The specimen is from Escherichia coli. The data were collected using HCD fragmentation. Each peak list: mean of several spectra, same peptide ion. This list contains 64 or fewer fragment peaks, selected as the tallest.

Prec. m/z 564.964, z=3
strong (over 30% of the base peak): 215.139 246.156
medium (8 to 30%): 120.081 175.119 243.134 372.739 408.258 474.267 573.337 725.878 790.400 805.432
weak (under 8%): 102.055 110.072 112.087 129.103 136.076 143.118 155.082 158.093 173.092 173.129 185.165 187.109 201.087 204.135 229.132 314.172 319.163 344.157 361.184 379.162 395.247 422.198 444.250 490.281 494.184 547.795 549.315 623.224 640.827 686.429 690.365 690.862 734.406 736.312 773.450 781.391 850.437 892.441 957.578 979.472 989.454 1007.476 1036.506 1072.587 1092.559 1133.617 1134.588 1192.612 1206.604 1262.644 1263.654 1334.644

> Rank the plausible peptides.
1. IEAVADDLASLVLDAR plus a sodium ion in place of a proton (+21.982 Da), site not determined: near certain, 99%

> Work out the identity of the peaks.
175.119  y1
246.156  y2
361.184  y3
474.267  y4
573.337  y5
686.429  y6
773.450  y7
957.578  y9
547.795  y10^2
640.827  y12^2
690.365  y13^2
725.878  y14^2
790.400  y15^2
243.134  b2
314.172  b3
736.312  b7
1007.476  b10
158.093  y1-NH3
229.132  y2-NH3
344.157  y3-NH3
1262.644  y12-H2O
781.391  y15-H2O^2
989.454  b10-H2O
215.139  a2
979.472  a10
173.092  internal-EA-CO
201.087  internal-EA
102.055  imm(E)
112.087  imm(R-NH3)
690.862  y13^2 M+1
1263.654  y12-H2O M+1